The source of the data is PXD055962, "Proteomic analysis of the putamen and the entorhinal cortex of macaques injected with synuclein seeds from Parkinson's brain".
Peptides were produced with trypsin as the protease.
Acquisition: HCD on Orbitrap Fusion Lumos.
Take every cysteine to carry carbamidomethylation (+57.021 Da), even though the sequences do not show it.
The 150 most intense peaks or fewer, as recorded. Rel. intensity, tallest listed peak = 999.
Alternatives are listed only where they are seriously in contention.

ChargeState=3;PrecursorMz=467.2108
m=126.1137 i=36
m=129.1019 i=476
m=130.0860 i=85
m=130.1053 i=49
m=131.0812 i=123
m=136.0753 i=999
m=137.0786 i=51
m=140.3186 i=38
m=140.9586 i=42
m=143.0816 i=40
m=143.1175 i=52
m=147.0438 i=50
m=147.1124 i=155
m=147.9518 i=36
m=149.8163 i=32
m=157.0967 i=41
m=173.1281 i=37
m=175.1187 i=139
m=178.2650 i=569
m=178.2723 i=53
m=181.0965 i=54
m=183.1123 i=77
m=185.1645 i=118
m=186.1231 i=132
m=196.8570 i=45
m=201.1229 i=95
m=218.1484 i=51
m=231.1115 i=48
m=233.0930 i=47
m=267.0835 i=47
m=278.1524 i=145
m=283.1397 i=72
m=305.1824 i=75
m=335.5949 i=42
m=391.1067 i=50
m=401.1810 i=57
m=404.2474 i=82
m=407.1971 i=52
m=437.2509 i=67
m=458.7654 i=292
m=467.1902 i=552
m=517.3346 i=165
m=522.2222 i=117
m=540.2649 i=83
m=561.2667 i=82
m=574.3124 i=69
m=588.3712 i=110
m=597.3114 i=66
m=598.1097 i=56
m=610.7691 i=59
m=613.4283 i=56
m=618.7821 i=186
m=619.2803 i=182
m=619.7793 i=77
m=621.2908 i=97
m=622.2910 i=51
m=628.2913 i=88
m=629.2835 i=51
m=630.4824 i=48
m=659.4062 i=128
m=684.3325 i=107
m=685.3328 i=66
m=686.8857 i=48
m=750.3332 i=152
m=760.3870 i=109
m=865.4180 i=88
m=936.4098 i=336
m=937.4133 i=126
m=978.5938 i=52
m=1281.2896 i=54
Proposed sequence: YDGKWEVDEMK
Conf.: confident, 99%
Could also be: none
Modifications: none; Precursor error: -1.4 ppm; Bond coverage: 9 of 10; Protein match: Calnexin (CANX, A0A096MNZ8); Position in protein: 100-110; Precursor neutral mass: 1398.611 Da; Order taken from the database: G3-K4
Explained peaks: 129.1019 y1-H2O; 130.0860 y1-NH3; 130.1053 y1-H2O M+1; 136.0753 Imm-Y; 137.0786 Imm-Y M+1; 147.1124 y1; 278.1524 y2; 407.1971 y3; 522.2222 y4; 561.2667 y9^2+; 618.7821 y10^2+; 619.2803 y10^2+ M+1; 619.7793 y10^2+ M+2; 621.2908 y5; 622.2910 y5 M+1; 750.3332 y6; 936.4098 y7; 937.4133 y7 M+1